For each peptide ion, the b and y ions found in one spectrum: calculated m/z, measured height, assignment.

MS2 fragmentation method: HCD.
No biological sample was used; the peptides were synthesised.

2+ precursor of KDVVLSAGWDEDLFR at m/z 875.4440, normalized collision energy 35
175.1190 330 y(1)+
244.1292 509 b(2)+
322.1874 80 y(2)+
343.1976 500 b(3)+
357.2133 100 b(7)++
435.2714 539 y(3)+
442.2660 240 b(4)+
550.2984 140 y(4)+
555.3501 120 b(5)+
642.3821 40 b(6)+
679.3409 420 y(5)+
713.4192 40 b(7)+
770.4407 10 b(8)+
794.3679 130 y(6)+
956.5200 10 b(9)+
980.4472 120 y(7)+
1037.4686 460 y(8)+
1108.5059 390 y(9)+
1195.5378 999 y(10)+
1308.6219 729 y(11)+
1315.6165 10 b(12)+
1407.6903 280 y(12)+
1506.7587 90 y(13)+
1621.7856 110 y(14)+

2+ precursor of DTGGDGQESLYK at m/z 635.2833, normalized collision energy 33
147.1128 92 y(1)+
217.0819 117 b(2)+
274.1034 12 b(3)+
310.1761 59 y(2)+
331.1248 8 b(4)+
423.2602 33 y(3)+
510.2922 56 y(4)+
527.2460 999 y(10)++
639.3348 40 y(5)+
767.3934 22 y(6)+
824.4149 82 y(7)+
939.4418 44 y(8)+
996.4633 43 y(9)+
1053.4847 411 y(10)+

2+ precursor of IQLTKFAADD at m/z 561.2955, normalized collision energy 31
134.0448 110 y(1)+
242.1499 979 b(2)+
249.0717 260 y(2)+
320.1089 70 y(3)+
355.2340 110 b(3)+
391.1460 20 y(4)+
456.2816 30 b(4)+
504.7535 30 y(9)++
538.2144 100 y(5)+
666.3093 160 y(6)+
767.3570 360 y(7)+
802.4822 60 b(7)+
873.5193 40 b(8)+
880.4411 999 y(8)+
1008.4996 110 y(9)+

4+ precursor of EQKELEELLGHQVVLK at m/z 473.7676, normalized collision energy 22
147.1128 40 y(1)+
258.1085 10 b(2)+
260.1969 30 y(2)+
298.5237 50 y(8)+++
336.2184 100 y(9)+++
359.2653 20 y(3)+
362.2292 70 y(6)++
379.1900 20 b(6)++
379.2326 30 y(10)+++
390.7400 609 y(7)++
422.2468 30 y(11)+++
443.7113 20 b(7)++
447.2820 999 y(8)++
458.3337 20 y(4)+
459.9415 30 y(12)+++
503.8240 759 y(9)++
545.6541 150 y(14)+++
568.3453 869 y(10)++
586.3923 50 y(5)+
588.3402 20 y(15)+++
628.3301 20 b(5)+
632.8666 280 y(11)++
689.4086 10 y(12)++
723.4512 10 y(6)+
780.4727 70 y(7)+
816.9332 20 b(14)++
886.4153 20 b(7)+
893.5567 20 y(8)+